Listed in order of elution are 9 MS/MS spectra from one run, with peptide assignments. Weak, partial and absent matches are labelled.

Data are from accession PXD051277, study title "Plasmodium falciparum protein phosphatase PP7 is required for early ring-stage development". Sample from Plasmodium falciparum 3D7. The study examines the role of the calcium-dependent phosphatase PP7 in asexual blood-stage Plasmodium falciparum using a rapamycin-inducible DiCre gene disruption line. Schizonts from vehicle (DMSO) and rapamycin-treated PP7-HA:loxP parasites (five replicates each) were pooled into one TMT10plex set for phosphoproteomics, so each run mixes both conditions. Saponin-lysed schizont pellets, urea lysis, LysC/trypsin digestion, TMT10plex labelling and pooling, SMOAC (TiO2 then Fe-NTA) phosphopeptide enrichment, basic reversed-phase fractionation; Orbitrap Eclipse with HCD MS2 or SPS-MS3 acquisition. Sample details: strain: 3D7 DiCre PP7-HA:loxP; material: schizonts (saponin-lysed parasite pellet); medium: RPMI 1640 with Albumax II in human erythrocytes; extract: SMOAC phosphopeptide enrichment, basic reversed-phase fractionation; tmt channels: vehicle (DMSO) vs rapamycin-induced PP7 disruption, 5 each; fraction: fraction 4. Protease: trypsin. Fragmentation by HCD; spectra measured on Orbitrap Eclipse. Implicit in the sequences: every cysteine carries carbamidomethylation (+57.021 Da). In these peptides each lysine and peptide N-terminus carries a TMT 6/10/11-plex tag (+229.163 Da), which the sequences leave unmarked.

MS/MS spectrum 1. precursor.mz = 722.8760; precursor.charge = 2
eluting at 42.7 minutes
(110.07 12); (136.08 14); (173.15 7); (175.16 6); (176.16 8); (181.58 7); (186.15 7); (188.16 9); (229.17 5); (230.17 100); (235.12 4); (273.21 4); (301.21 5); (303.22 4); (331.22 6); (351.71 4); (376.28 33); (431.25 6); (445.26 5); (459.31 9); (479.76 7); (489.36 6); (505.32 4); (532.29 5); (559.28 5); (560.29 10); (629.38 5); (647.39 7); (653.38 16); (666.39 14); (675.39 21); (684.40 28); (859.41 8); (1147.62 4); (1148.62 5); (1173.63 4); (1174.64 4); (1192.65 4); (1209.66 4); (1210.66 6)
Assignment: TNTS(+79.97)NELK (45%); TNT(+79.97)SNELK (45%)
From protein: 60S ribosomal protein L6, putative (PF3D7_1338200, A0A5K1K8V8)
Precursor neutral mass: 1443.737 Da
Interpreted peaks for the leading candidate:
  230.17 tag ion
  303.22 a1
  331.22 b1
  376.28 y1
  445.26 b2
  489.36 y2

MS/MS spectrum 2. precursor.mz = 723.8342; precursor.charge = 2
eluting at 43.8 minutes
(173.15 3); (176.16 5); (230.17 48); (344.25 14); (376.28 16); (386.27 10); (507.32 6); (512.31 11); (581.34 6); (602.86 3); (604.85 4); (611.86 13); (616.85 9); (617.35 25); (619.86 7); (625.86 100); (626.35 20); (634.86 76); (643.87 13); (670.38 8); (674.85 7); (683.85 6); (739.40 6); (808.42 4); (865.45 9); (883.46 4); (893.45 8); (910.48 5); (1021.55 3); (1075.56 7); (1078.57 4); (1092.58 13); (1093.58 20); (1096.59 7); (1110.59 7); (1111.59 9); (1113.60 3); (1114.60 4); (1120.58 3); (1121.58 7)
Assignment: RGS(+79.97)S(+79.97)YMK (90%)
Formula: C50[13C]8H99N13[15N]2O21P2S
From protein: Serine/arginine-rich splicing factor 4 (PF3D7_1022400, Q8IJI0)
Precursor neutral mass: 1445.654 Da
Interpreted peaks:
  230.17 tag ion
  376.28 y1
  386.27 b1
  507.32 y2
  512.31 b3-H3PO4
  670.38 y3
  674.85 prec-H3PO4^2
  739.40 y4-H3PO4

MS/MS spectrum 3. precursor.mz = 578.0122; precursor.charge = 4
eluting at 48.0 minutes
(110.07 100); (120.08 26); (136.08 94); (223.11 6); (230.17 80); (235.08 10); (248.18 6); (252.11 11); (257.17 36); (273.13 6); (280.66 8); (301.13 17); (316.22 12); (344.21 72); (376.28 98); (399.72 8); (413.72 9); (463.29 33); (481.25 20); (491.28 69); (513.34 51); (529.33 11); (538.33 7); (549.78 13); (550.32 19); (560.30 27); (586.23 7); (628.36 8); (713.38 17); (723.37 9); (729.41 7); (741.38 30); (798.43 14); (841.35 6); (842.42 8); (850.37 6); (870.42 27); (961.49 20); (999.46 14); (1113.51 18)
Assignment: NFSYEENHYS(+79.97)TDHK (98%)
Formula: C93[13C]8H144N23[15N]2O35P
From protein: U1 small nuclear ribonucleoprotein C (PF08_0084, Q8IAW3)
Precursor neutral mass: 2308.020 Da
Interpreted peaks:
  110.07 H immonium
  120.08 F immonium
  136.08 Y immonium
  230.17 tag ion
  252.11 internal NH
  257.17 y2^2
  273.13 internal HY-CO
  301.13 internal HY
  316.22 a1
  344.21 b1
  376.28 y1
  399.72 y5-H3PO4^2
  463.29 a2
  481.25 y6-H3PO4^2
  491.28 b2
  513.34 y2
  549.78 y7-H3PO4^2
  550.32 a3
  560.30 b3-H2O
  628.36 y3
  713.38 a4
  723.37 b4-H2O
  729.41 y4
  741.38 b4
  798.43 y5-H3PO4
  842.42 a5
  870.42 b5
  961.49 y6-H3PO4
  999.46 b6
  1113.51 b7

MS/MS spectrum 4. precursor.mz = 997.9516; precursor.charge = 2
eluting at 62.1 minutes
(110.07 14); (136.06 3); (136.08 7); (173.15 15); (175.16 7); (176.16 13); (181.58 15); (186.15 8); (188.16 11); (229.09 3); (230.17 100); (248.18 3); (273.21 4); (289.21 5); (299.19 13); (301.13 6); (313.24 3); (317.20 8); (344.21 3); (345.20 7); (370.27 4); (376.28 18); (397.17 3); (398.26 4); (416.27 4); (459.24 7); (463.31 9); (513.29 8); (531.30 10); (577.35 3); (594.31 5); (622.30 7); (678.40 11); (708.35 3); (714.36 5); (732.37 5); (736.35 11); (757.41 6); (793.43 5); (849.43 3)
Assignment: SVDS(+79.97)NMCVDTNSK (85%); S(+79.97)VDSNMCVDTNSK (15%)
Formula: C71[13C]8H134N19[15N]2O32PS2
From protein: Uncharacterized protein (PF3D7_0924400, Q8I2R3)
Precursor neutral mass: 1993.889 Da
Interpreted peaks for the leading candidate:
  230.17 tag ion
  289.21 a1
  317.20 b1
  376.28 y1
  398.26 b2-H2O
  416.27 b2
  463.31 y2
  513.29 b3-H2O
  531.30 b3
  577.35 y3
  678.40 y4
  714.36 b5-H3PO4
  793.43 y5

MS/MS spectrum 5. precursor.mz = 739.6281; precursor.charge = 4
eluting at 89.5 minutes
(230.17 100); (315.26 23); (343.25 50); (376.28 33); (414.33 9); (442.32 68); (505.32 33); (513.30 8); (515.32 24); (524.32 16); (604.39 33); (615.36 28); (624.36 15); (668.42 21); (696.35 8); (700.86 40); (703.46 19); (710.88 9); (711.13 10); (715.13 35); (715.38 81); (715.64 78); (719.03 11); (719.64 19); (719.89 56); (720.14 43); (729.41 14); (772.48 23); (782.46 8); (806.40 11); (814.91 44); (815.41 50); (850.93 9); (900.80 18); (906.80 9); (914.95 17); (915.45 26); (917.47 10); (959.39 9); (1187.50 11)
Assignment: IVPENSRMEDLDAETRS(+79.97)VVEK (85%); IVPENSRMEDLDAET(+79.97)RSVVEK (15%)
Formula: C116[13C]8H210N31[15N]2O45PS
From protein: Nuclear migration protein nudC (PF3D7_1336800, Q8IDW4)
Precursor neutral mass: 2954.483 Da
Interpreted peaks for the leading candidate:
  230.17 tag ion
  315.26 a1
  343.25 b1
  376.28 y1
  414.33 a2
  442.32 b2
  505.32 y2
  513.30 b7^2
  515.32 y7-H3PO4^2
  604.39 y3
  615.36 y9-H3PO4^2
  668.42 b4
  700.86 b10^2
  703.46 y4
  715.13 prec-H3PO4^4
  715.38 prec-H3PO4^4 13C
  715.64 prec-H3PO4^4 13C2
  729.41 y11-H3PO4^2
  772.48 y5-H3PO4
  782.46 b5
  806.40 b12-NH3^2
  814.91 b12^2
  815.41 b12^2 13C
  914.95 b14^2
  915.45 b14^2 13C

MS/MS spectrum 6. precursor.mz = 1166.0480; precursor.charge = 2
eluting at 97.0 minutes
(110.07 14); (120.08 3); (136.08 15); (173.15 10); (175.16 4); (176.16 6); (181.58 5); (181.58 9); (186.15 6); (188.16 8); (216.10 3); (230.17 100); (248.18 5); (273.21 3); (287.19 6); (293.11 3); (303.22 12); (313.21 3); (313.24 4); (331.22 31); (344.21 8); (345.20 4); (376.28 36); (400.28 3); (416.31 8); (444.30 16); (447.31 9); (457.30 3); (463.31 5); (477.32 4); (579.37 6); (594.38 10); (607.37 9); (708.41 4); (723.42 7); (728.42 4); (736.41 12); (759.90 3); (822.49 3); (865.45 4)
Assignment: TIYEES(+79.97)M(+15.99)DNTVEFAK (70%); TIYEESM(+15.99)DNT(+79.97)VEFAK (25%)
From protein: glutamate--cysteine ligase (PF3D7_0918900, Q8I2W4)
Precursor neutral mass: 2330.081 Da
Interpreted peaks for the leading candidate:
  120.08 F immonium
  136.08 Y immonium
  216.10 internal NT
  230.17 tag ion
  293.11 internal YE
  303.22 a1
  331.22 b1
  376.28 y1
  416.31 a2
  444.30 b2
  447.31 y2
  579.37 a3
  594.38 y3
  607.37 b3
  708.41 a4
  723.42 y4
  736.41 b4
  822.49 y5
  865.45 b5

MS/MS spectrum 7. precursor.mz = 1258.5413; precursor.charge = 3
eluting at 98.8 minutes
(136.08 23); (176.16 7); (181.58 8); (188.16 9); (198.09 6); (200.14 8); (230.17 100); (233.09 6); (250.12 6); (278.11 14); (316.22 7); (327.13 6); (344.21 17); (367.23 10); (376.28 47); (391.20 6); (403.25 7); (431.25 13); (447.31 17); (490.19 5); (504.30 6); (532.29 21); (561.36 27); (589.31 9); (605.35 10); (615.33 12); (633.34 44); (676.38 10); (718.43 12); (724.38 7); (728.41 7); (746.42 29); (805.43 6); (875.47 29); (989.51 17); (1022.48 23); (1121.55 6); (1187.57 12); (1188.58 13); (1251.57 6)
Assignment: NSTTIENM(+15.99)DM(+15.99)YS(+79.97)QEYNIYNVGCEDNAK (40%); NSTTIENM(+15.99)DM(+15.99)Y(+79.97)SQEYNIYNVGCEDNAK (25%); NSTTIENM(+15.99)DM(+15.99)YSQEY(+79.97)NIYNVGCEDNAK (15%); NSTTIENM(+15.99)DM(+15.99)YSQEYNIY(+79.97)NVGCEDNAK (15%)
From protein: Palmitoyltransferase (PF3D7_0609800, C6KSU5)
Precursor neutral mass: 3772.602 Da
Interpreted peaks for the leading candidate:
  136.08 Y immonium
  230.17 tag ion
  250.12 internal YN-CO
  278.11 internal YN
  316.22 a1
  344.21 b1
  376.28 y1
  391.20 internal YNI
  403.25 a2
  431.25 b2
  447.31 y2
  504.30 a3
  532.29 b3
  561.36 y3
  605.35 a4
  615.33 b4-H2O
  633.34 b4
  676.38 y4
  718.43 a5
  728.41 b5-H2O
  746.42 b5
  805.43 y5
  875.47 b6
  989.51 b7
  1022.48 y7
  1121.55 y8
  1187.57 b9-CH4SO
  1188.58 b9-CH4SO 13C
  1251.57 b9

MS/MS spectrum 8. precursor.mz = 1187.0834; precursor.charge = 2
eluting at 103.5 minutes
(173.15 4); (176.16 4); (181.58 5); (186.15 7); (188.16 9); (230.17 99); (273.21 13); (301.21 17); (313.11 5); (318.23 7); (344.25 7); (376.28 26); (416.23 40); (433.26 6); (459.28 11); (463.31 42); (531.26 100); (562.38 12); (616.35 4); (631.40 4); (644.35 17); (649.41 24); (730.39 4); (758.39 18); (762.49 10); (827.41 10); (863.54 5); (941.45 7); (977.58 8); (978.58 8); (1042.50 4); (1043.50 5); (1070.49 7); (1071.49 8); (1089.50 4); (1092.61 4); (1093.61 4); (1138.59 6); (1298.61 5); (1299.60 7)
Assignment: ADDLNS(+79.97)NELDNTLSVSK (99%)
Formula: C90[13C]8H164N23[15N]2O40P
From protein: DNA topoisomerase 2 (PF3D7_1433500, Q8ILC8)
Precursor neutral mass: 2372.152 Da
Interpreted peaks:
  230.17 tag ion
  273.21 a1
  301.21 b1
  376.28 y1
  416.23 b2
  463.31 y2
  531.26 b3
  562.38 y3
  616.35 a4
  631.40 y4-H2O
  644.35 b4
  649.41 y4
  730.39 a5
  758.39 b5
  762.49 y5
  827.41 b6-H3PO4
  863.54 y6
  941.45 b7-H3PO4
  977.58 y7
  978.58 y7 13C
  1070.49 b8-H3PO4
  1071.49 b8-H3PO4 13C
  1092.61 y8
  1093.61 y8 13C
  1298.61 b10-H3PO4
  1299.60 b10-H3PO4 13C

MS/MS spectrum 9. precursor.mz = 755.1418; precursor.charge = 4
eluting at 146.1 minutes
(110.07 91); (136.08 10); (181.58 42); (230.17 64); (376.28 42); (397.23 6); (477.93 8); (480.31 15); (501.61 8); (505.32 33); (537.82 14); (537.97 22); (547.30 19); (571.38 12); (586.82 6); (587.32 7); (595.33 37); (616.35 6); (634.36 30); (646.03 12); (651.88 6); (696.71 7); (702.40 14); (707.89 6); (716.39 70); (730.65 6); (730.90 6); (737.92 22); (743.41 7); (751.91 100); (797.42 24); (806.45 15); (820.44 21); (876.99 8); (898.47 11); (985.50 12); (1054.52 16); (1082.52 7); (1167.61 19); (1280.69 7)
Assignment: KRTDDDIEAHLLS(+79.97)STYEEK (95%); KRTDDDIEAHLLSS(+79.97)TYEEK (5%)
Formula: C119[13C]12H213N29[15N]3O46P
From protein: V-type proton ATPase subunit a, putative (PF3D7_0806800, Q8IAQ8)
Precursor neutral mass: 3016.538 Da
Interpreted peaks for the leading candidate:
  110.07 H immonium
  136.08 Y immonium
  230.17 tag ion
  376.28 y1
  397.23 b6^3
  477.93 b8^3
  480.31 b4^2
  501.61 b9^3
  505.32 y2
  537.82 b5^2
  547.30 b10^3
  586.82 b6-NH3^2
  587.32 b6-NH3^2 13C
  595.33 b6^2
  616.35 y3-H2O
  634.36 y3
  651.88 b7^2
  707.89 b8-NH3^2
  716.39 b8^2
  730.65 prec-H3PO4^4
  730.90 prec-H3PO4^4 13C
  743.41 b9-NH3^2
  751.91 b9^2
  797.42 y4
  820.44 b10^2
  876.99 b11^2
  898.47 y5
  985.50 y6
  1054.52 y7-H3PO4
  1167.61 y8-H3PO4
  1280.69 y9-H3PO4